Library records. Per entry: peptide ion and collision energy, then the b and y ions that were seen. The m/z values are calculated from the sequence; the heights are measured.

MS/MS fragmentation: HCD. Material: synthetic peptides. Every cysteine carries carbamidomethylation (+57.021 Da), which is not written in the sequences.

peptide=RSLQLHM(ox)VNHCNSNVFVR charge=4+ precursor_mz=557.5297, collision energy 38
175.119 = 100 "y1"; 274.187 = 8 "y2"; 357.224 = 7 "b3"; 361.203 = 25 "y6++"; 368.217 = 42 "b6++"; 421.256 = 46 "y3"; 441.734 = 16 "b7++"; 485.283 = 49 "b4"; 520.324 = 25 "y4"; 548.290 = 33 "b9++"
598.367 = 66 "b5"; 624.298 = 31 "y15+++"; 634.367 = 35 "y5"; 721.399 = 31 "y6"; 735.426 = 12 "b6"; 835.442 = 45 "y7"; 995.473 = 27 "y8"

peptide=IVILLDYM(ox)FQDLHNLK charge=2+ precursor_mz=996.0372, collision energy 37
147.113 = 4 "y1"; 213.160 = 100 "b2"; 326.244 = 50 "b3"; 374.240 = 9 "y3"; 439.328 = 9 "b4"; 511.299 = 20 "y4"; 624.383 = 10 "y5"; 739.410 = 5 "y6"; 1014.537 = 9 "y8"

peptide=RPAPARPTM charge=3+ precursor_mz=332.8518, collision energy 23
150.058 = 21 "y1"; 254.161 = 49 "b2"; 325.198 = 100 "b3"; 336.679 = 61 "y6++"; 424.248 = 75 "b8++"; 504.260 = 11 "y4"; 575.297 = 44 "y5"; 672.350 = 20 "y6"

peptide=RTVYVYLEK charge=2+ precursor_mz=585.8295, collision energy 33
147.113 = 59 "y1"; 260.648 = 1 "b4++"; 276.155 = 39 "y2"; 310.182 = 4 "b5++"; 357.224 = 5 "b3"; 389.239 = 19 "y3"; 391.713 = 5 "b6++"; 448.255 = 2 "b7++"; 512.777 = 1 "b8++"; 520.288 = 23 "b4"
552.303 = 12 "y4"; 619.356 = 91 "b5"; 651.371 = 2 "y5"; 782.420 = 100 "b6"; 814.435 = 2 "y6"; 895.504 = 45 "b7"; 913.503 = 1 "y7"; 1014.551 = 2 "y8"; 1024.546 = 37 "b8"

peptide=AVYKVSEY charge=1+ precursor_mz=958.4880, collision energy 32
171.113 = 18 "b2"; 334.176 = 28 "b3"; 398.156 = 3 "y3"; 462.271 = 25 "b4"; 561.340 = 100 "b5"; 625.319 = 27 "y5"; 648.372 = 21 "b6"; 777.414 = 11 "b7"; 788.383 = 15 "y6"